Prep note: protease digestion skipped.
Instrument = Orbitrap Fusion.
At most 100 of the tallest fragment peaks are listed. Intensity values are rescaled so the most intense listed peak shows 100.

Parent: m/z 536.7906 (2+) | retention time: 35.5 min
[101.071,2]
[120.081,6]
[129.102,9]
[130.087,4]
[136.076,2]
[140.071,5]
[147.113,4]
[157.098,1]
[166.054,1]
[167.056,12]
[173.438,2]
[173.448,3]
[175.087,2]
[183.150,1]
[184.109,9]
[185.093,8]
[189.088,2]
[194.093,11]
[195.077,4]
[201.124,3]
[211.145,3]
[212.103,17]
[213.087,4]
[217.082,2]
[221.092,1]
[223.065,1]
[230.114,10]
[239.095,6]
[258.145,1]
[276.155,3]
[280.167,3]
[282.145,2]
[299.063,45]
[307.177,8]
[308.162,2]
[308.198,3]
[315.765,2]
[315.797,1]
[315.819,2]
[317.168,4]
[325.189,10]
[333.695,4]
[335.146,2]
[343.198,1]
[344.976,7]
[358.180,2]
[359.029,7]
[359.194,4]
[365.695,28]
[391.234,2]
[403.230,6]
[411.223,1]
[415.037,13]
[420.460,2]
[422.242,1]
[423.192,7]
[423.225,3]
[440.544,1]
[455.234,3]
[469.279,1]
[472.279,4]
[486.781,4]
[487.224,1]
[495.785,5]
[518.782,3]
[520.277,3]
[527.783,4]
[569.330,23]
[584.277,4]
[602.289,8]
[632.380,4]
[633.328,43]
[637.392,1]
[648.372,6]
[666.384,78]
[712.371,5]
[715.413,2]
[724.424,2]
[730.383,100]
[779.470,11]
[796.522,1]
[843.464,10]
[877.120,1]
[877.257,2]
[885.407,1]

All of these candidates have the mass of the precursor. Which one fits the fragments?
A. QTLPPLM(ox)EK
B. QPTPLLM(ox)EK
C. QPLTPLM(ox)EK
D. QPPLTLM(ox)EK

Candidate A. Matched b and y ion counts: 11 for A, 4 for B, 5 for C and 3 for D.

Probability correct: 99%
Fragment annotation:
- 730.383: y6
- 666.384: y6-CH4SO
- 633.328: y5
- 365.695: y6++
- 569.330: y5-CH4SO
- 212.103: b2-H2O
- 779.470: y7-CH4SO
- 325.189: b3-H2O
- 230.114: b2
- 843.464: y7
- 129.102: y1-H2O
- 423.192: y3
- 712.371: y6-H2O
- 472.279: y4-CH4SO
- 632.380: b6-H2O
- 147.113: y1
- 213.087: b2-NH3
- 333.695: y6-CH4SO++
- 359.194: y3-CH4SO
- 130.087: y1-NH3
- 584.277: internal PPLM(ox)E
- 527.783: precursor-H2O++
- 317.168: y5++
- 308.198: internal LPP
- 520.277: b5-NH3
- 423.225: b4-NH3
- 455.234: internal PPLM(ox)
- 276.155: y2
- 211.145: internal LP
- 101.071: a1
- 308.162: y5-H2O++
- 358.180: internal PLM(ox)
- 422.242: y7++
- 183.150: internal LP-CO
- 258.145: y2-H2O
- 487.224: internal PLM(ox)E
- 343.198: b3